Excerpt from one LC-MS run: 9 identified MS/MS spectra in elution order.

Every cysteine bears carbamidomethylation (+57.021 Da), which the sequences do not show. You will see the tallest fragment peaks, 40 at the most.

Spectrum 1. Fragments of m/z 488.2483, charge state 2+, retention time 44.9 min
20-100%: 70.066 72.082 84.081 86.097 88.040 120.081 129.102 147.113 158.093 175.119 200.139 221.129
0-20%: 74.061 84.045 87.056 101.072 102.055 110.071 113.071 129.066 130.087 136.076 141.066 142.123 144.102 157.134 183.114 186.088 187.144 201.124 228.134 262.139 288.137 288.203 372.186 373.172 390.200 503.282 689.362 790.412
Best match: NATWIQDK
Est. probability: 0.99
Modifications: none; Precursor error: -0.1 ppm; Source protein: FAD/NAD(P)-binding domain-containing protein (sqrd-1, O62133); Residues the ladder does not order: N1-A2
Peak assignments: {"147.113": "y1", "262.139": "y2", "390.200": "y3", "503.282": "y4", "689.362": "y5", "790.412": "y6", "186.088": "b2", "129.102": "y1-H2O", "130.087": "y1-NH3", "372.186": "y3-H2O", "373.172": "y3-NH3", "87.056": "a1", "158.093": "a2", "74.061": "immonium T", "84.045": "immonium Q-NH3", "84.081": "immonium K-NH3", "86.097": "immonium L/I", "88.040": "immonium D", "101.072": "immonium Q"}

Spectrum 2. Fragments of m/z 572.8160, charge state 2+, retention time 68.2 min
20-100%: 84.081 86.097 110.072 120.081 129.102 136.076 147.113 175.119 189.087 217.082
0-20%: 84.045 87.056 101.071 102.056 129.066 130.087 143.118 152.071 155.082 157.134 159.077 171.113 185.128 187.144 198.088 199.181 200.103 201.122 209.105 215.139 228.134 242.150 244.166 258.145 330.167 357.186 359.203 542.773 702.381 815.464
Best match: SEILAENLQK
Est. probability: 0.90
Modifications: none; Precursor error: +3.4 ppm; Source protein: RNA polymerase II-associated protein 1 N-terminal domain-containing protein (CELE_F56B3.4, H2L086); Residues the ladder does not order: S1-E2, A5-Q9
Peak assignments: {"147.113": "y1", "702.381": "y6", "815.464": "y7", "217.082": "b2", "330.167": "b3", "129.102": "y1-H2O", "130.087": "y1-NH3", "258.145": "y2-NH3", "189.087": "a2", "84.045": "immonium E-H2O", "84.081": "immonium K-NH3", "86.097": "immonium L/I", "87.056": "immonium N", "101.071": "immonium Q", "102.056": "immonium E"}

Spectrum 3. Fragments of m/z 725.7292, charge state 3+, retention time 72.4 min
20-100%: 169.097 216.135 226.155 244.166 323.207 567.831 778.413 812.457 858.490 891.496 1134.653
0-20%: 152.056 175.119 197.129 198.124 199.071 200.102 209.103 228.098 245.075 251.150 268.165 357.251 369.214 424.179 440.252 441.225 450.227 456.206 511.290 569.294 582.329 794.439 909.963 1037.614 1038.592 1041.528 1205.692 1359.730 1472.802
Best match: EDSKPAVTAAAPPKPVSGDIPK
Est. probability: 0.90
Modifications: none; Precursor error: +3.4 ppm; Source protein: Dihydrolipoyllysine-residue succinyltransferase component of 2-oxoglutarate dehydrogenase complex, mitochondrial (dlst-1, O45148); Residues the ladder does not order: E1-D2, S3-K4, P5-A9, P13-K14, P15-D19, P21-K22
Peak assignments: {"244.166": "y2", "357.251": "y3", "812.457": "y8", "1037.614": "y10", "1134.653": "y11", "567.831": "y11²⁺", "1205.692": "y12", "858.490": "y18²⁺", "245.075": "b2", "450.227": "b9²⁺", "1041.528": "b11", "909.963": "b19²⁺", "226.155": "y2-H2O", "511.290": "y5-H2O", "794.439": "y8-H2O", "441.225": "b9-H2O²⁺", "169.097": "int. PA", "197.129": "int. PV", "198.124": "int. SK-H2O", "216.135": "int. SK", "268.165": "int. PAV", "323.207": "int. PPK", "369.214": "int. PAVT", "440.252": "int. PAVTA", "456.206": "int. PVSGD", "569.294": "int. PVSGDI"}

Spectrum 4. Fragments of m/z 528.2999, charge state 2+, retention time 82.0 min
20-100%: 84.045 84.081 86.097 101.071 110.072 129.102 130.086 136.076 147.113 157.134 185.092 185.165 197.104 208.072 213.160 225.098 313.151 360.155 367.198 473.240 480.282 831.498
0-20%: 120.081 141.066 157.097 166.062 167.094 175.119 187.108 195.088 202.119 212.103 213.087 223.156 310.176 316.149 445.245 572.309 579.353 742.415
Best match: SHPDFIVLK
Est. probability: 0.90
Modifications: none; Precursor error: +3.9 ppm; Source protein: Lamin (CELE_F10C1.9, A0A078BPH9); Residues the ladder does not order: S1-H2, P3-L8
Peak assignments: {"147.113": "y1", "831.498": "y7", "225.098": "b2", "129.102": "y1-H2O", "130.086": "y1-NH3", "197.104": "a2", "360.155": "int. PDF", "473.240": "int. PDFI", "572.309": "int. PDFIV", "84.081": "immonium K-NH3", "86.097": "immonium L/I", "110.072": "immonium H", "120.081": "immonium F"}

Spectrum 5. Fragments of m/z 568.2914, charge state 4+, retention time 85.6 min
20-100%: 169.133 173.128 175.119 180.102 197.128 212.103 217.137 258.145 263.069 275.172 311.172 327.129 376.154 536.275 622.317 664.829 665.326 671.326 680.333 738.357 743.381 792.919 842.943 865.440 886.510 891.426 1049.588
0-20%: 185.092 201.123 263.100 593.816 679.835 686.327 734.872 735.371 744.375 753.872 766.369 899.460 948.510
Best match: IM[Oxidation]DPNVVGQNHYDIARGVQK
Est. probability: 0.90
Modifications: oxidation on M2; Precursor error: +4.0 ppm; Source protein: ATP synthase subunit beta, mitochondrial (atp-2, P46561); Residues the ladder does not order: I1-D3, N5-V6, G8-N10, D13-V18, Q19-K20
Peak assignments: {"275.172": "y2", "886.510": "y8", "1049.588": "y9", "593.816": "y10²⁺", "743.381": "y13²⁺", "792.919": "y14²⁺", "899.460": "y16²⁺", "376.154": "b3", "686.327": "b6", "258.145": "y2-NH3", "734.872": "y13-NH3²⁺", "197.128": "b2-CH4SO", "622.317": "b6-CH4SO", "311.172": "int. PNV", "327.129": "int. DPN", "735.371": "y13-NH3²⁺ iso1"}

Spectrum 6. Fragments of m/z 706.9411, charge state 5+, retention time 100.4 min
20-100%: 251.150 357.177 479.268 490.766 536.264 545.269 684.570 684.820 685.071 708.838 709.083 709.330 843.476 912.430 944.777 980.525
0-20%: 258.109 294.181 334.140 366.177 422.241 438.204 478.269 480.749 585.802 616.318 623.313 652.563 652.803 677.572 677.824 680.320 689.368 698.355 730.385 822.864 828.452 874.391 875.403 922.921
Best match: LHDLHGDSITVGADGEKVDRPDDYEPPVQQEV
Est. probability: 0.90
Modifications: none; Precursor error: +2.7 ppm; Source protein: Small ribosomal subunit protein eS1 (rps-3A, P48154); Residues the ladder does not order: L1-H2, G6-S8, I9-T10, V11-G12, A13-E25, P27-V32
Peak assignments: {"251.150": "b2", "366.177": "b3", "479.268": "b4", "616.318": "b5", "875.403": "b8", "438.204": "b8²⁺", "545.269": "b10²⁺", "623.313": "b12²⁺", "912.430": "b25³⁺", "944.777": "b26³⁺", "357.177": "y3-H2O", "536.264": "b10-H2O²⁺", "585.802": "b11-H2O²⁺", "294.181": "int. PPV", "422.241": "int. PPVQ"}

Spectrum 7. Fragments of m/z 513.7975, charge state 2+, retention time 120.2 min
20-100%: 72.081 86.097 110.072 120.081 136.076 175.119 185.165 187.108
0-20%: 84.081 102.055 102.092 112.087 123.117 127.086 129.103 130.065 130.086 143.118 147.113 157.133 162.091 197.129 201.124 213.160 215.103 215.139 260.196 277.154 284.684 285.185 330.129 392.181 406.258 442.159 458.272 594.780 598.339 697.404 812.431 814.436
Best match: VLYDYLLK
Est. probability: 0.90
Modifications: none; Precursor error: +0.7 ppm; Source protein: Glycosyltransferase family 92 protein (CELE_F35H8.2, Q20081); Residues the ladder does not order: V1-L2, Y3-L6
Peak assignments: {"147.113": "y1", "260.196": "y2", "814.436": "y6", "213.160": "b2", "129.103": "y1-H2O", "130.086": "y1-NH3", "185.165": "a2", "392.181": "int. LYD", "442.159": "int. YDY", "72.081": "immonium V", "84.081": "immonium K-NH3", "86.097": "immonium L/I", "136.076": "immonium Y"}

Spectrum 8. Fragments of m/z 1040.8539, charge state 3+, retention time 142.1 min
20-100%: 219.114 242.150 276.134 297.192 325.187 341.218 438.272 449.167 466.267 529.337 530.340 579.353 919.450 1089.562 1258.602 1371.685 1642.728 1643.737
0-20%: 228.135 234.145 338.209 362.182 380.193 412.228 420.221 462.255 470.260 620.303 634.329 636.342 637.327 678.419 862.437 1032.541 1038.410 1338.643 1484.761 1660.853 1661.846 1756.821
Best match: HEIPGGQYTNLQFQAFSLGLGPQFDEVK
Est. probability: 0.90
Modifications: none; Precursor error: +1.5 ppm; Source protein: Pyruvate carboxylase 1 (pyc-1, O17732); Residues the ladder does not order: H1-I3, P4-Q12, F13-L18, P22-Q23, F24-K28
Peak assignments: {"637.327": "y5", "862.437": "y7", "919.450": "y8", "1032.541": "y9", "1089.562": "y10", "380.193": "b3", "1338.643": "b12", "620.303": "y5-NH3", "636.342": "y12-H2O²⁺", "362.182": "b3-H2O"}

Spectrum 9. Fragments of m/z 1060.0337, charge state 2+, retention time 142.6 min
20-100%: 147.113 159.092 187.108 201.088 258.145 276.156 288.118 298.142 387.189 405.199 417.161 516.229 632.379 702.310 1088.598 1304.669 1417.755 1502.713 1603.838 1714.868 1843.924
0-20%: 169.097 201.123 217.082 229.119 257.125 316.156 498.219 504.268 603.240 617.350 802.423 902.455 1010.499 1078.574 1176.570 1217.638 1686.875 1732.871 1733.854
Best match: VSEAEWLSESLRDLVEEK
Est. probability: 0.99
Modifications: none; Precursor error: +2.2 ppm; Source protein: Large ribosomal subunit protein mL62 (mrpl-58, Q95QC2); Residues the ladder does not order: S10-D13
Peak assignments: {"147.113": "y1", "276.156": "y2", "405.199": "y3", "504.268": "y4", "617.350": "y5", "1088.598": "y9", "1217.638": "y10", "1304.669": "y11", "1417.755": "y12", "1603.838": "y13", "802.423": "y13²⁺", "1732.871": "y14", "902.455": "y15²⁺", "1010.499": "y17²⁺", "187.108": "b2", "387.189": "b4", "516.229": "b5", "702.310": "b6", "1502.713": "b13", "1714.868": "b15", "1843.924": "b16", "258.145": "y2-H2O", "169.097": "b2-H2O", "298.142": "b3-H2O", "498.219": "b5-H2O", "1686.875": "a15", "201.088": "int. EA", "201.123": "int. LS", "217.082": "int. SE", "229.119": "int. DL", "288.118": "int. SEA", "417.161": "int. SEAE", "159.092": "immonium W"}

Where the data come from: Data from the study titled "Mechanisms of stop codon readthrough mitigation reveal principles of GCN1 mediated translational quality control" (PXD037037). The study covers Caenorhabditis elegans and Homo sapiens. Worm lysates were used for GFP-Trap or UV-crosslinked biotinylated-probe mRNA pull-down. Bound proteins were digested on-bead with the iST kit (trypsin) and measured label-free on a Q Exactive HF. Protease used: trypsin. MS/MS on Q Exactive HF, fragmentation by HCD.